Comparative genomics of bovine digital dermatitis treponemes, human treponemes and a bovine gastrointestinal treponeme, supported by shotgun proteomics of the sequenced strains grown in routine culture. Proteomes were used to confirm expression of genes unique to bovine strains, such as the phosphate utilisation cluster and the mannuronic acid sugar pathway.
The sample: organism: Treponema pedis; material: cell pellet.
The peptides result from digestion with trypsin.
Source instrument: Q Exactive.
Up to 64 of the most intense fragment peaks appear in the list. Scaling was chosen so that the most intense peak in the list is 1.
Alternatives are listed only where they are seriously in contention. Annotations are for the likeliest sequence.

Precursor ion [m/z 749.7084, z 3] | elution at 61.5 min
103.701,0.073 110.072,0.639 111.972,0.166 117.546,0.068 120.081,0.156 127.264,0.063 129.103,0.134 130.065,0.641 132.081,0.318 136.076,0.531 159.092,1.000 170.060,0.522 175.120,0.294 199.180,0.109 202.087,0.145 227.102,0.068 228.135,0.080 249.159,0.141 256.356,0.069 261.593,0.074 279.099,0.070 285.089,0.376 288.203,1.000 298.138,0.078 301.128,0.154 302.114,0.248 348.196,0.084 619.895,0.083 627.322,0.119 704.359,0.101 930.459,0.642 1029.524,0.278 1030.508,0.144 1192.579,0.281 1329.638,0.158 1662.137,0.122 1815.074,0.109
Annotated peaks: y2 at 288.203; imm W at 159.092; y8 at 930.459; imm H at 110.072; imm Y at 136.076; y1 at 175.120; y10 at 1192.579; y9 at 1029.524; b2 at 302.114; y11 at 1329.638; int(HY) at 301.128; y6 at 704.359; int(LN) at 228.135; int(DY) at 279.099; int(PE) at 227.102
Call: WDYILNLHYVPETAEDLR 90%
Modifications: none
Formula: C104H151N25O31
Precursor error: +1.2 ppm
Intensity explained: 59%
Source protein: DUF3841 domain-containing protein (TPE_2509, S6A507)
Precursor neutral mass: 2246.103 Da